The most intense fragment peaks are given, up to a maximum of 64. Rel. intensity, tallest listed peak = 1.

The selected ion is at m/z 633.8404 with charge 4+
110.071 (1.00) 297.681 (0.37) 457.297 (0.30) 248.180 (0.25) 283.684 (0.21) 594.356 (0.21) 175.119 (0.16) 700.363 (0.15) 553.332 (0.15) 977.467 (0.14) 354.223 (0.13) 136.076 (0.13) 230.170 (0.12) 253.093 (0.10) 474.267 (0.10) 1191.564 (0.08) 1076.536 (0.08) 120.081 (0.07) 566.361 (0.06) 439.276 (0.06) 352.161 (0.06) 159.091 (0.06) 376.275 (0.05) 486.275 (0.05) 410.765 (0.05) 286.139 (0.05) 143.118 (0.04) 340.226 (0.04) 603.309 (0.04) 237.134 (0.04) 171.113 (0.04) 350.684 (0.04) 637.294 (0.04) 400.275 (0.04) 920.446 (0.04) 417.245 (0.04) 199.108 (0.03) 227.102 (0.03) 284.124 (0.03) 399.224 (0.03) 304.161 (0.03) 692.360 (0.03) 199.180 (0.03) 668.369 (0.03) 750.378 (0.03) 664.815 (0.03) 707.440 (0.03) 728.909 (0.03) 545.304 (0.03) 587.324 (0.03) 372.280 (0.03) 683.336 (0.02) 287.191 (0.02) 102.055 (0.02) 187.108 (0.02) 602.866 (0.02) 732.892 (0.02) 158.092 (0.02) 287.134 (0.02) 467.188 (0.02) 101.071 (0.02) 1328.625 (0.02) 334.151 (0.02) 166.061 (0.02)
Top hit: (tmt)-GLGHLLGIDVHDVGGYPEGIER
P(correct): 99%
Mods: a TMT 6/10/11-plex tag on the N-terminus; Calculated mass: 2531.3335 Da; Precursor error: -0.4 ppm; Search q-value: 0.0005; Source protein: Xaa-Pro dipeptidase (PEPD, A0A669D3H1); Position in protein: 373-394; Taxon: Oreochromis niloticus; Cleavage: one end was not made by the enzyme
Labelled peaks:
ion	m/z
immonium H	110.071
b4^2+	297.681
b3	457.297
b4	594.356
y1	175.119
y6	700.363
b9^2+	553.332
y9	977.467
b5^2+	354.223
immonium Y	136.076
tag ion	230.170
internal HD	253.093
y4	474.267
y11	1191.564
y10	1076.536
a4	566.361
b7^2+	439.276
internal DVH	352.161
b12^3+	486.275
b6^2+	410.765
internal GID	286.139
internal LG-CO	143.118
y5	603.309
internal VH	237.134
internal LG	171.113
y6^2+	350.684
b2	400.275
y8	920.446
y3	417.245
internal PE-CO	199.108
internal PE	227.102
internal PEG	284.124
internal LGID	399.224
y2	304.161
y12^2+	664.815
b5	707.440
b12^2+	728.909
a2	372.280
y6-NH3	683.336
b1	287.191
immonium E	102.055
b10^2+	602.866
y1-NH3	158.092
y2-NH3	287.134
internal DVHD	467.188
y12	1328.625

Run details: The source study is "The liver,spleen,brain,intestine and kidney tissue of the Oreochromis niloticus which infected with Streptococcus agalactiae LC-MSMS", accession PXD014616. In terms of species, the sample is from Oreochromis niloticus niloticus. Tissue lysis in urea/SDS, reduction, alkylation, trypsin digestion, TMT labelling, pooling, high-pH reversed-phase fractionation, then nanoLC C18 with Q Exactive MS/MS (m/z 350-1300). enzyme=trypsin. Spectra from Q Exactive, fragmentation method HCD.